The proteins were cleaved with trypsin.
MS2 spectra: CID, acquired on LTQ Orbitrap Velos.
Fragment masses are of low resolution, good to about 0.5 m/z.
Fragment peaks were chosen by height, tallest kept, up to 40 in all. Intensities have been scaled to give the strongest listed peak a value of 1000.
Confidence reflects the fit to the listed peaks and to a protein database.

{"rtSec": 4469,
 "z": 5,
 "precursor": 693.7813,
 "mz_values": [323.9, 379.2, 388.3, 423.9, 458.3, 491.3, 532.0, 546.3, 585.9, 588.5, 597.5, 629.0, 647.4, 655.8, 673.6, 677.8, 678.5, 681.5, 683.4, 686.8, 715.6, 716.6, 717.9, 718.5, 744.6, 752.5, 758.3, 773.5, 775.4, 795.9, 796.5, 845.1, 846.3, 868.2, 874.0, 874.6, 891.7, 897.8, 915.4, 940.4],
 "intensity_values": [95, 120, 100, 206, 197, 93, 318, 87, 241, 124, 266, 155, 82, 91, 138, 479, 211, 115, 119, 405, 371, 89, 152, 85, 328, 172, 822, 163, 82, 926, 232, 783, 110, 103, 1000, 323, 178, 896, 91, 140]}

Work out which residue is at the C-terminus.
K, lysine.

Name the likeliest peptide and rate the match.
[+229.1629]-GTTGTQASFLQLFEGDHQK[+229.1629]VEQLDK[+229.1629]
How sure: 99%

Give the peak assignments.
388.3: b(2) | 491.3: y(2) | 546.3: b(4) | 629.0: y(12)+++ | 647.4: b(5) | 677.8: y(13)+++ | 715.6: y(14)+++ | 717.9: b(12)++ | 758.3: y(15)+++ or b(6)-NH3 | 775.4: b(6) | 795.9: y(16)+++ | 845.1: y(17)+++ | 874.0: y(18)+++ | 897.8: y(19)+++ | 915.4: b(8)-H2O | 940.4: y(20)+++

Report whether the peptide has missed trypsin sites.
The chain stayed uncut after K19, which makes 1.

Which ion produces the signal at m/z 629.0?
m/z 629.0, ion y(12)+++, the last 12 residues (EGDHQKVEQLDK), charge 3+.

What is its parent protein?
Adenylosuccinate lyase (Adsl, P54822), residues 200 to 224.

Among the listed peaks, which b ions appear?
b2, b4, b5, b6 and b12.